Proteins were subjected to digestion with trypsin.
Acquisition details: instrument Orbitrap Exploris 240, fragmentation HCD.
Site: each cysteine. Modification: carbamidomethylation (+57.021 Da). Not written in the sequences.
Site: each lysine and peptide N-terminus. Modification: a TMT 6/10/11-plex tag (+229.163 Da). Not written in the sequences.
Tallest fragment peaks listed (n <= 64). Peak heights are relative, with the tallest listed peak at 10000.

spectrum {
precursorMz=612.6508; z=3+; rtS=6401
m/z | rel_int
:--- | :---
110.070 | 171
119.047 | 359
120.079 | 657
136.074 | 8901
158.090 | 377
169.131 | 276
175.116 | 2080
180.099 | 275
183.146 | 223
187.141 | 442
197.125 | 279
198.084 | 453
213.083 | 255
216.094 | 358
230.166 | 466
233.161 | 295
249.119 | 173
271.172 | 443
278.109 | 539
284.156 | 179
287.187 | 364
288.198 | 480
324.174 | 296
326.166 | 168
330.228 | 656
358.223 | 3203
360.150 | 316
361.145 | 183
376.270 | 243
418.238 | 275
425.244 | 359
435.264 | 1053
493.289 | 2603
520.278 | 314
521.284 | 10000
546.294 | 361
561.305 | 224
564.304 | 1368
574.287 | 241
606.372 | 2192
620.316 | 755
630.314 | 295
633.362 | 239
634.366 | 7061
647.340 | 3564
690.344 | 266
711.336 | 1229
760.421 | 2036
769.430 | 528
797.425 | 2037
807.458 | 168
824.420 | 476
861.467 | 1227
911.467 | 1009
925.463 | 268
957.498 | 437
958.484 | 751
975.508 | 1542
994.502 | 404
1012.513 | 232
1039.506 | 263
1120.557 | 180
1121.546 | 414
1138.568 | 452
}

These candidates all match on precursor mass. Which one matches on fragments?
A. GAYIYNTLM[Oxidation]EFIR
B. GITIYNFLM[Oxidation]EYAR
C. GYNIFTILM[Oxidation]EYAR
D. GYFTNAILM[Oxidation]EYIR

Choice A (GAYIYNTLM[Oxidation]EFIR). Matched b and y ion counts: 15 for A, 2 for B, 5 for C and 4 for D.

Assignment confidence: 0.99
Identified fragments: imm(F) at 120.079, imm(Y) at 136.074, y1-NH3+ at 158.090, y1+ at 175.116, internal NT-H2O at 198.084, internal NT at 216.094, tag ion at 230.166, y2-NH3+ at 271.172, internal YN at 278.109, b1+ at 287.187, y2+ at 288.198, a2+ at 330.228, b2+ at 358.223, y3-NH3+ at 418.238, y3+ at 435.264, a3+ at 493.289, b3+ at 521.284, y4-H2O+ at 546.294, y4+ at 564.304, a4+ at 606.372, b4+ at 634.366, y5-CH4SO+ at 647.340, y5+ at 711.336, y6-CH4SO+ at 760.421, a5+ at 769.430, b5+ at 797.425, y6+ at 824.420, y7-CH4SO+ at 861.467, b6+ at 911.467, y7+ at 925.463, y8-CH4SO+ at 975.508, b7-H2O+ at 994.502, b7+ at 1012.513, y8+ at 1039.506, y9-CH4SO+ at 1138.568